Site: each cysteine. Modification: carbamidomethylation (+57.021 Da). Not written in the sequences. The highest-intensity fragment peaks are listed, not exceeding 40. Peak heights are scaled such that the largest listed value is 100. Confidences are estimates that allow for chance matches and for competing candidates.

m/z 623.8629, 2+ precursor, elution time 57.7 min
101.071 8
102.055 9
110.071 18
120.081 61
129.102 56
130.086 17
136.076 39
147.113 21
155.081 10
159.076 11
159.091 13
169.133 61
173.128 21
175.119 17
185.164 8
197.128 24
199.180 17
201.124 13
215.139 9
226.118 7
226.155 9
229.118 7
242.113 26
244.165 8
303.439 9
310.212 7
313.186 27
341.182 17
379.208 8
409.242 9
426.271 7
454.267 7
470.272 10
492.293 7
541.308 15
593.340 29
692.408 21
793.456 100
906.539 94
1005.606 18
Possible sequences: {"SGPVLTVTLFGR": "99%"}
Modified residues: none; Calculated monoisotopic mass: 1245.7081 Da; Protein: Pantetheinase (VNN1, O95497); Location: 467-478
Peaks accounted for: 175.12 (y1); 379.21 (y3); 492.29 (y4); 593.34 (y5); 692.41 (y6); 793.46 (y7); 906.54 (y8); 1005.61 (y9); 242.11 (b3); 341.18 (b4); 454.27 (b5); 313.19 (a4); 426.27 (a5); 155.08 (internal GP); 169.13 (internal PV-CO); 173.13 (internal TV-CO); 197.13 (internal PV); 201.12 (internal TV); 215.14 (internal LT); 310.21 (internal PVL); 120.08 (imm F)

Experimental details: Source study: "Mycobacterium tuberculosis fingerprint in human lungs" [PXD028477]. The study's record names Homo sapiens and Mycobacterium tuberculosis H37Rv. EBC lyophilised; 35 µg protein in 5% SDS, TCEP/chloroacetamide, S-Trap trypsin digestion; nanoLC C18 50 cm, 60 min gradient, Q Exactive HF-X DDA top12 HCD; Mascot search against human and M. tuberculosis H37Rv. Sample conditions: material: exhaled breath condensate; extract: total protein, trypsin digest. Digested with trypsin. MS instrument: Q Exactive HF-X.